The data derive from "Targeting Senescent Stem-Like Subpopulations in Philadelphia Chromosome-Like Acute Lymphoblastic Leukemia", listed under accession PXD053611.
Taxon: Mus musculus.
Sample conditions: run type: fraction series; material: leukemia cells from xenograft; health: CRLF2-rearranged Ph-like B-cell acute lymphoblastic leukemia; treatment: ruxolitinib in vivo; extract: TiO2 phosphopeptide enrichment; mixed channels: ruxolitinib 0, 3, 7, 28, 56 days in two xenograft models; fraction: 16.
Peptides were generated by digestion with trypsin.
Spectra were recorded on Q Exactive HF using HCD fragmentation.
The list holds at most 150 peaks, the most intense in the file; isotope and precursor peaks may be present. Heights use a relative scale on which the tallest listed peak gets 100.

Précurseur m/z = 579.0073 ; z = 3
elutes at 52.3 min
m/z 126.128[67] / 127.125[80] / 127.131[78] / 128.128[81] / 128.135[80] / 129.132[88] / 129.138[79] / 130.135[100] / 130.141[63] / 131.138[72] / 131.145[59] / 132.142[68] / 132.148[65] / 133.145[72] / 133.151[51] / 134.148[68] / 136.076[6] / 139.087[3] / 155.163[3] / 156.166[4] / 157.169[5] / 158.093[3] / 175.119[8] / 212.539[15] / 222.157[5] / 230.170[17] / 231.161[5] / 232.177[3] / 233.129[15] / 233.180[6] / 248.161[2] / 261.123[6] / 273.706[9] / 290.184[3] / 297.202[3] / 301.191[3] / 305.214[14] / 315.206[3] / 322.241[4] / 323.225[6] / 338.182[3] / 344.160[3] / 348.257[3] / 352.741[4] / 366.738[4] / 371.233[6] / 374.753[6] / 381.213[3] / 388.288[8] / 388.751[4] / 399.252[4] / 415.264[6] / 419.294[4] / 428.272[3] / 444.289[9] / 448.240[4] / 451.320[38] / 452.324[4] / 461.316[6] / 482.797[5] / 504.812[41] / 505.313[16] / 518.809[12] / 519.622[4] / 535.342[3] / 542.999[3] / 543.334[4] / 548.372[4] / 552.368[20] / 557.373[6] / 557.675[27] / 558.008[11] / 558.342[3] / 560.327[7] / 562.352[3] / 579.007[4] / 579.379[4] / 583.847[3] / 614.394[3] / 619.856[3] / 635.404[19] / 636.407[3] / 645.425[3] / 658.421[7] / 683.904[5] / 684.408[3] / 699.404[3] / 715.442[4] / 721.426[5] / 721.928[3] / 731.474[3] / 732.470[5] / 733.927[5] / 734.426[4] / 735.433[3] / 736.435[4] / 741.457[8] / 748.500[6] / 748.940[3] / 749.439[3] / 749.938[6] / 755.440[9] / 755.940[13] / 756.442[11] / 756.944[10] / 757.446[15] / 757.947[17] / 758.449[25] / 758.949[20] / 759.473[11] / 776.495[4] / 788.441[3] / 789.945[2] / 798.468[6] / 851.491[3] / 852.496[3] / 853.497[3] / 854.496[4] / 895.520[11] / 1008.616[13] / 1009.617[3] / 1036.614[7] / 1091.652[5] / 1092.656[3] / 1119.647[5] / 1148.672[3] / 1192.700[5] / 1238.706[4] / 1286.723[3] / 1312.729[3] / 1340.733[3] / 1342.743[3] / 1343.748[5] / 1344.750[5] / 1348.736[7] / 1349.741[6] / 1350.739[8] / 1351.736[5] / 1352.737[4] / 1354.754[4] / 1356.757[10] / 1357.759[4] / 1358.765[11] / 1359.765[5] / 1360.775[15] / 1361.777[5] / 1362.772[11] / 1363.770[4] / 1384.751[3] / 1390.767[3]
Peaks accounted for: {"451.320": "y(1)", "552.368": "y(2)", "699.404": "y(3)", "461.316": "b(1)", "231.161": "b(1)++", "776.495": "b(4)", "388.751": "b(4)++", "1036.614": "b(6)", "518.809": "b(6)++", "535.342": "y(2)-NH3", "635.404": "y(3)-CH4SO", "798.468": "y(4)-CH4SO", "895.520": "y(5)-CH4SO", "557.373": "b(2)-NH3", "658.421": "b(3)-NH3", "759.473": "b(4)-NH3", "428.272": "b(5)-H2O++", "1119.647": "b(7)-CH4SO", "748.500": "a(4)", "1008.616": "a(6)", "557.675": "prec-CH4SO+++", "579.007": "prec+++", "136.076": "Imm-Y", "305.214": "tag ion", "126.128": "tag reporter", "127.125": "tag reporter", "127.131": "tag reporter", "128.128": "tag reporter", "128.135": "tag reporter", "129.132": "tag reporter", "129.138": "tag reporter", "130.135": "tag reporter", "130.141": "tag reporter", "131.138": "tag reporter", "131.145": "tag reporter", "132.142": "tag reporter", "132.148": "tag reporter", "133.145": "tag reporter", "133.151": "tag reporter", "134.148": "tag reporter", "452.324": "y(1) iso1", "558.008": "prec-CH4SO+++ iso1", "558.342": "prec-CH4SO+++ iso2", "636.407": "y(3)-CH4SO iso1", "1009.617": "a(6) iso1"}
Candidate: [TMTpro]-RITTPYM[Oxidation]TK[TMTpro] - 98%
Formula: C65[13C]14H133N15[15N]4O21S
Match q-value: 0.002
From protein: DNA-directed RNA polymerases I, II, and III subunit RPABC2 (Polr2f, P61219)
Location: 51-59
Neutral mass: 1734.000 Da